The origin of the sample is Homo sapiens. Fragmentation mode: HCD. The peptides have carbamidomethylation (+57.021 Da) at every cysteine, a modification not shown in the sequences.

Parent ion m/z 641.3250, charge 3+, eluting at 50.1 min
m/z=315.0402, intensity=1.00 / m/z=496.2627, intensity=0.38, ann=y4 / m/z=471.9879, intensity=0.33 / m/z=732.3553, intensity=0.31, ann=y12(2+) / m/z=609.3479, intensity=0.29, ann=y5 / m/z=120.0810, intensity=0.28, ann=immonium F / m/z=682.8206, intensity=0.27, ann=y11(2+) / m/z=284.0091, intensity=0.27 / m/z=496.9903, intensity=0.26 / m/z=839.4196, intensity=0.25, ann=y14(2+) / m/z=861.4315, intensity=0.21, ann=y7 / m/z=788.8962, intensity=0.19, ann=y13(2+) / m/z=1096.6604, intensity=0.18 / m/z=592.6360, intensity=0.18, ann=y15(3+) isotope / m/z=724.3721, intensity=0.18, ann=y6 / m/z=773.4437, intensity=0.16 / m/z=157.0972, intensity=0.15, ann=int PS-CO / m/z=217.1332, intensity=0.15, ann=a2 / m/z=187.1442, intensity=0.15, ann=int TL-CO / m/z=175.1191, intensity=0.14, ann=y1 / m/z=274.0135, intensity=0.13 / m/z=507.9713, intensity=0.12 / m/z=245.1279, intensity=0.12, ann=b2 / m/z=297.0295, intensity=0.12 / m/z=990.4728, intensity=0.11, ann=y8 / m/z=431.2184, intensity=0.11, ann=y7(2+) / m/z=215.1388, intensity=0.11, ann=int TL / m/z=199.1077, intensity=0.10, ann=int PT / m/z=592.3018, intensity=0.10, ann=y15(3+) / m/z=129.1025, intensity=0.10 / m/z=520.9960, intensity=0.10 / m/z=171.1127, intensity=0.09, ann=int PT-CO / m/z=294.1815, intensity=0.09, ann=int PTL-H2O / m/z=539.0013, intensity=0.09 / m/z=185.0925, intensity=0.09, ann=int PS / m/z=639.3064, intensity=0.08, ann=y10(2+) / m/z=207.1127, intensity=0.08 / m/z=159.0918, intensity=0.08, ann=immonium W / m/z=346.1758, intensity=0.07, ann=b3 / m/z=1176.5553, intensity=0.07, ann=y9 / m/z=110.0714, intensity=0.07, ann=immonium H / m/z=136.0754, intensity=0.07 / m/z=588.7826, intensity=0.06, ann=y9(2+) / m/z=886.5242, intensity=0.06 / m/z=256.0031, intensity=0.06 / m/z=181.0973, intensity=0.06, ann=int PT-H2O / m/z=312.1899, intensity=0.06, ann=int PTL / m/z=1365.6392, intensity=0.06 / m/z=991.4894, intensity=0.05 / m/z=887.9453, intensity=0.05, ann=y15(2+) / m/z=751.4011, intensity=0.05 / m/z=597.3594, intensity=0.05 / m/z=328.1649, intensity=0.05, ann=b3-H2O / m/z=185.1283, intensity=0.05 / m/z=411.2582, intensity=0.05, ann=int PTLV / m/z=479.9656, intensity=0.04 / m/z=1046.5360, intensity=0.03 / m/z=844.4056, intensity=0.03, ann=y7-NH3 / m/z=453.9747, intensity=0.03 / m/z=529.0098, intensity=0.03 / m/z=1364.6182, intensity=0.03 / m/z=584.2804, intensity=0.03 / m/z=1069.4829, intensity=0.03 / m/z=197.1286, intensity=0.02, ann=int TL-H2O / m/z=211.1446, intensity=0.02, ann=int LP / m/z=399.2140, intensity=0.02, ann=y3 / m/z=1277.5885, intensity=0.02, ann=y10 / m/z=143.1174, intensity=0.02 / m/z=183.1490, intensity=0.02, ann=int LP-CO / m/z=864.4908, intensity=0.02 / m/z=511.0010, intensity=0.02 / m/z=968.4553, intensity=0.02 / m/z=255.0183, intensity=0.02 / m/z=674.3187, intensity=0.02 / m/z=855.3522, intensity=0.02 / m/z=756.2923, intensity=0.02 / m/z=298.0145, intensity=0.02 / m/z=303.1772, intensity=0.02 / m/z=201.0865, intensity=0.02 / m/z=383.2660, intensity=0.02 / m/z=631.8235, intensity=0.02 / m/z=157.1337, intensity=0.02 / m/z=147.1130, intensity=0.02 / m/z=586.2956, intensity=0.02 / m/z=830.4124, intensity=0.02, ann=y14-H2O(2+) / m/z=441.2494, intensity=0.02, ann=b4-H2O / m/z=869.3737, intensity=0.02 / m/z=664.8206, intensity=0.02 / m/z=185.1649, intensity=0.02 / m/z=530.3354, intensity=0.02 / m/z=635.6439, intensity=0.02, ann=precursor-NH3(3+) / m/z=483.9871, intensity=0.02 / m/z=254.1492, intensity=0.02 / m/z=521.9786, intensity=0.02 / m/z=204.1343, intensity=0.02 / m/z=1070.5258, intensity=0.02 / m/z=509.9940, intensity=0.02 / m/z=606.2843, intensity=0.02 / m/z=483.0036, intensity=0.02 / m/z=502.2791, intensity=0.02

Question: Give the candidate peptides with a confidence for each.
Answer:
1) FPTLVSTWEHDLPSHR, probability 0.99